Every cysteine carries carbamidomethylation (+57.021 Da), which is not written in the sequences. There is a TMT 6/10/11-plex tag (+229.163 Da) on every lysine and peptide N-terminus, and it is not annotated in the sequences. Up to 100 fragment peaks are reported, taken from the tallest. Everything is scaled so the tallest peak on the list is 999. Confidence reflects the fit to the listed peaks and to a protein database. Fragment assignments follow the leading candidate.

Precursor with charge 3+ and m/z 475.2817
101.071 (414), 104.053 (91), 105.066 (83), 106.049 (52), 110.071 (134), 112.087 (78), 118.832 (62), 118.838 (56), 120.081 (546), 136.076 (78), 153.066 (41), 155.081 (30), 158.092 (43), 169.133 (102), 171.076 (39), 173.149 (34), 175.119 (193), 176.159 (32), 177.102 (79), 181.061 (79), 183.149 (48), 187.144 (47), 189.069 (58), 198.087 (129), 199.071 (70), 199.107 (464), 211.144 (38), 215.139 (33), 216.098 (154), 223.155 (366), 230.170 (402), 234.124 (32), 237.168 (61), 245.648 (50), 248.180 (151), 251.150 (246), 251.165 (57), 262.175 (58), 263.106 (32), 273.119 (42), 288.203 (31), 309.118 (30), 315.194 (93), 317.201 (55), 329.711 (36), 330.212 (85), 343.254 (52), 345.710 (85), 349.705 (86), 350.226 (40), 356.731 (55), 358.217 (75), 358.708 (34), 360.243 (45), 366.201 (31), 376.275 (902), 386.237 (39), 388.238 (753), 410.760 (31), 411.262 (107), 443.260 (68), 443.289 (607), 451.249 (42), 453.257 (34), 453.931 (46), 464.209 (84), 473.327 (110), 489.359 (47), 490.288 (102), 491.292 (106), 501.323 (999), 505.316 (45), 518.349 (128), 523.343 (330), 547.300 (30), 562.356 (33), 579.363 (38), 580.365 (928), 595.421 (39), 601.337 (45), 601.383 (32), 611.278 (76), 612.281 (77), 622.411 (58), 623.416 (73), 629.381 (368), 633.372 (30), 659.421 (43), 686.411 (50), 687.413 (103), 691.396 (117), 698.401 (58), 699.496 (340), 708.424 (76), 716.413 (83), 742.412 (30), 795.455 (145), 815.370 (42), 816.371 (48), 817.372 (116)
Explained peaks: 101.071 is imm(Q), 120.081 is imm(F), 198.087 is internal QS-H2O, 216.098 is internal QS, 230.170 is whole tag, 262.175 is y2²⁺, 273.119 is internal SQG, 317.201 is b1, 360.243 is a2, 376.275 is y1, 388.238 is b2, 453.257 is y6-H2O²⁺, 473.327 is a3, 501.323 is b3, 523.343 is y2, 562.356 is y3-H2O, 580.365 is y3, 601.383 is a4, 629.381 is b4, 691.396 is y4-NH3, 698.401 is b5-H2O, 708.424 is y4, 716.413 is b5, 795.455 is y5
Rank 1: SAIQSQGFK, firm
Mass error: -0.3 ppm
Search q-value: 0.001
Organism: Oceanidesulfovibrio marinus
Measured neutral mass: 1422.823 Da

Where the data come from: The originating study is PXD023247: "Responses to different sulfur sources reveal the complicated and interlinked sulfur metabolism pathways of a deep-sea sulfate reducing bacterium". The material is from Oceanidesulfovibrio marinus. Sample conditions: run type: fraction series; strain: CS1; material: cells. Proteins were subjected to digestion with trypsin. For these measurements the instrument was Q Exactive Plus and fragmentation was done by HCD.